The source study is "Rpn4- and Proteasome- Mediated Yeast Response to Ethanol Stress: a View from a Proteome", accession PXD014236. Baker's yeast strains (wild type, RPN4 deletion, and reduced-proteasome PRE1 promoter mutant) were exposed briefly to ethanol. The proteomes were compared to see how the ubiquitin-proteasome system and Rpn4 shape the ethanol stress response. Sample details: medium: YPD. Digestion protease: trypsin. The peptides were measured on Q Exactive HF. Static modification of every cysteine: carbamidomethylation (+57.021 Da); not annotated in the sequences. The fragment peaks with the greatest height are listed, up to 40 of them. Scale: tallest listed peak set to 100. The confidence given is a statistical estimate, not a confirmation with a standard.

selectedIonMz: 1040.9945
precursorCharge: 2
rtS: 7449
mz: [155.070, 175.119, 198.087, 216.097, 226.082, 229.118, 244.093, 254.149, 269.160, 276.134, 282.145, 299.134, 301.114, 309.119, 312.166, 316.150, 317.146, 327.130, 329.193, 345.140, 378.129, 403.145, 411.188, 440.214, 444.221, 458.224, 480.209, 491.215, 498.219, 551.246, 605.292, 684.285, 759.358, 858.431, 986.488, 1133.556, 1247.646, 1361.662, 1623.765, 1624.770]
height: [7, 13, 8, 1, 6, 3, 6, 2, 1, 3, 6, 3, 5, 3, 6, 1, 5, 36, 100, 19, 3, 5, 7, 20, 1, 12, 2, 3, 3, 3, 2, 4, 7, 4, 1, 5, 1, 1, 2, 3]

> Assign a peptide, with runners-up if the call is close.
[Acetyl]-SNTLFDDIFQVSEVDPGR, probability 0.99

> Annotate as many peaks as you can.
y1 175.119, y3 329.193, y4 444.221, y7 759.358, y8 858.431, y9 986.488, y10 1133.556, y12 1361.662, y14 1623.765, b2 244.093, b3 345.140, b4 458.224, b5 605.292, y3-NH3 312.166, b2-H2O 226.082, b3-H2O 327.130, b4-H2O 440.214, a2 216.097, a3 317.146, internal DI 229.118, internal FQ 276.134, internal VSE 316.150, internal FDD 378.129, internal LFDD 491.215, y14 M+1 1624.770

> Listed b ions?
b2, b3, b4 and b5.

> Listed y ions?
y1, y3, y4, y7, y8, y9, y10, y12 and y14.

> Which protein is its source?
DNA-directed RNA polymerases I, II, and III subunit RPABC3 (RPB8, P20436), residues 2 to 19.

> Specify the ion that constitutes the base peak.
m/z 329.193: y3, the last 3 residues (PGR), charge 1+.